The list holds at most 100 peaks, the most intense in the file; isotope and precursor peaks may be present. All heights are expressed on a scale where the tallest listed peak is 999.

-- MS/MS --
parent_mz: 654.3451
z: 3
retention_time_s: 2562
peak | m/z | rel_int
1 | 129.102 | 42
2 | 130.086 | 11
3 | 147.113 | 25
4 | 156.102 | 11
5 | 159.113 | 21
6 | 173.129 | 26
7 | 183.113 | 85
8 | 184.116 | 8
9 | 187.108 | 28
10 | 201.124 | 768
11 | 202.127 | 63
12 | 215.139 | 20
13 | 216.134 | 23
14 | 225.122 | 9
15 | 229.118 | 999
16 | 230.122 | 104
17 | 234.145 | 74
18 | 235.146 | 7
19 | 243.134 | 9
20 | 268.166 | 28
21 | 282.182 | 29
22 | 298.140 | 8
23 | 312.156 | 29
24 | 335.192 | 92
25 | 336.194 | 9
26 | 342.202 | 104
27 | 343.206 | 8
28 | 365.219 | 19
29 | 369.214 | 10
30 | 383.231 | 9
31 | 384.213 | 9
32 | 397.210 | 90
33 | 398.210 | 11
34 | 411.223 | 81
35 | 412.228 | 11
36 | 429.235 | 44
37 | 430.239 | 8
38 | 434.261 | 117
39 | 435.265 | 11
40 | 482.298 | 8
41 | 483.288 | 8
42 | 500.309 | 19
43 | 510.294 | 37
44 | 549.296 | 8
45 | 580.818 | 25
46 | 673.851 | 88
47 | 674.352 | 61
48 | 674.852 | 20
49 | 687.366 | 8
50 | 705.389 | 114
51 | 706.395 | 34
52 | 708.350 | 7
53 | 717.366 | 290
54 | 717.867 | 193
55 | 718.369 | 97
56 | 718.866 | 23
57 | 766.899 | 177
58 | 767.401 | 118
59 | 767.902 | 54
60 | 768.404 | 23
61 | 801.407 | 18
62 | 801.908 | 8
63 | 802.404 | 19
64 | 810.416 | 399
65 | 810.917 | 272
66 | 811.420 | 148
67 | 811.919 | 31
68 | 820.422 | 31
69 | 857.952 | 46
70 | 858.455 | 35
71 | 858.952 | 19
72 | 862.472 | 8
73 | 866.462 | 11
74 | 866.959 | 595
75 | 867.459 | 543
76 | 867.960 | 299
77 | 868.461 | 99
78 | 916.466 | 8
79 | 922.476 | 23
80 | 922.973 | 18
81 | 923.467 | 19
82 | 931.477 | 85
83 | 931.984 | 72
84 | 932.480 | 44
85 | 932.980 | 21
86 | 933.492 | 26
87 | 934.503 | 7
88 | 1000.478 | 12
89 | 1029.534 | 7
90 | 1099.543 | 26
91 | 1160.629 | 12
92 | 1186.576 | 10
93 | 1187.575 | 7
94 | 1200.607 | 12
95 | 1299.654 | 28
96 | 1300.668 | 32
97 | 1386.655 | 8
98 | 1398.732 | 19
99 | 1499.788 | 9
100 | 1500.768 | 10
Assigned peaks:
y1: 147.113
y2: 234.145
y3: 335.192
y4: 434.261
y6: 705.389
y7: 820.422
y10: 1160.629
y10 2+: 580.818
y12 2+: 673.851
y13 2+: 717.366
y14 2+: 766.899
y15 2+: 810.416
y16 2+: 866.959
y17 2+: 931.477
b2: 229.118
b3: 342.202
b4: 429.235
b8: 801.407
y1-H2O: 129.102
y1-NH3: 130.086
y2-H2O: 216.134
y7-H2O: 802.404
y8-NH3: 916.466
y16-H2O 2+: 857.952
y17-H2O 2+: 922.476
b4-H2O: 411.223
b5-H2O: 510.294
a2: 201.124
internal-SV-CO: 159.113
internal-SV: 187.108
internal-EL-CO: 215.139
internal-EL-H2O: 225.122
internal-EL: 243.134
a2 isotope: 202.127
b2 isotope: 230.122
y2 isotope: 235.146
y3 isotope: 336.194
b3 isotope: 343.206
b4-H2O isotope: 412.228
b4 isotope: 430.239
y4 isotope: 435.265
y12 2+ isotope: 674.352
y12 2+ 2nd isotope: 674.852
y6 isotope: 706.395
y13 2+ isotope: 717.867
y13 2+ 2nd isotope: 718.369
y13 2+ 3rd isotope: 718.866
y14 2+ isotope: 767.401
y14 2+ 2nd isotope: 767.902
y14 2+ 3rd isotope: 768.404
y15 2+ isotope: 810.917
y15 2+ 2nd isotope: 811.420
y15 2+ 3rd isotope: 811.919
y16-H2O 2+ isotope: 858.455
y16-H2O 2+ 2nd isotope: 858.952
y16 2+ isotope: 867.459
y16 2+ 2nd isotope: 867.960
y16 2+ 3rd isotope: 868.461
y17-H2O 2+ isotope: 922.973
y17 2+ isotope: 931.984
y17 2+ 2nd isotope: 932.480
y17 2+ 3rd isotope: 932.980
Match: VELSVSGQ(+0.98)NLLDRDVTSK (prob. 98%)
Formula: C82H141N23O32 | Theoretical neutral mass: 1960.0113 Da | Explained intensity: 91%

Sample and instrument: Sample origin: Homo sapiens. Digestion protease: trypsin. Spectra were acquired by HCD fragmentation.